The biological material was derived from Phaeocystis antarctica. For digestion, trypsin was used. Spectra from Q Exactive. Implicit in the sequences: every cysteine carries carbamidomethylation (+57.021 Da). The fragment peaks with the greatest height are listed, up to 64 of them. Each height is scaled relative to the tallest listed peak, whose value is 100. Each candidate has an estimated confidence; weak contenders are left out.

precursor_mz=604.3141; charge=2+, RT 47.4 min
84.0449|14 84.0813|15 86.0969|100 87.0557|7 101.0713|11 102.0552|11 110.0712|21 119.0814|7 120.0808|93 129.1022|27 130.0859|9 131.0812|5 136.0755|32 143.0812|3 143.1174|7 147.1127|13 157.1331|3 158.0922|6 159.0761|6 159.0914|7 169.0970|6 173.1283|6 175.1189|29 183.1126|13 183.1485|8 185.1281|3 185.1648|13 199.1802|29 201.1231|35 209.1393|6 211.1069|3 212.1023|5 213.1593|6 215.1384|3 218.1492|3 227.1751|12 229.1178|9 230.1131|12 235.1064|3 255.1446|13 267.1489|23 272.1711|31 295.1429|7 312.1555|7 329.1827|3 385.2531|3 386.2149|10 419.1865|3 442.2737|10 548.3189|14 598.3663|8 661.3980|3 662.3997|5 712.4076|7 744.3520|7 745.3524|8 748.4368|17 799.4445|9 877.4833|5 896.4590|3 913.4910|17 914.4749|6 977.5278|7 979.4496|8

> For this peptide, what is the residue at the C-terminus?
Arginine, symbol R.

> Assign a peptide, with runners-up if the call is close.
FFNSNGVAVPR
ID confidence: secure, 99%

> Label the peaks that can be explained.
  87.0557 N immonium
  120.0808 F immonium
  158.0922 y(1)-NH3+
  175.1189 y(1)+
  255.1446 y(2)-NH3+
  267.1489 a(2)+
  272.1711 y(2)+
  295.1429 b(2)+
  442.2737 y(4)+
  598.3663 y(6)+
  712.4076 y(7)+
  799.4445 y(8)+
  896.4590 y(9)-NH3+
  913.4910 y(9)+

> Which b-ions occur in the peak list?
b2.

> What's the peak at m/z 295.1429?
m/z 295.1429 corresponds to b(2)+, i.e. the first 2 residues (FF), charge 1+.

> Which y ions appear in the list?
y1, y2, y4, y6, y7, y8 and y9.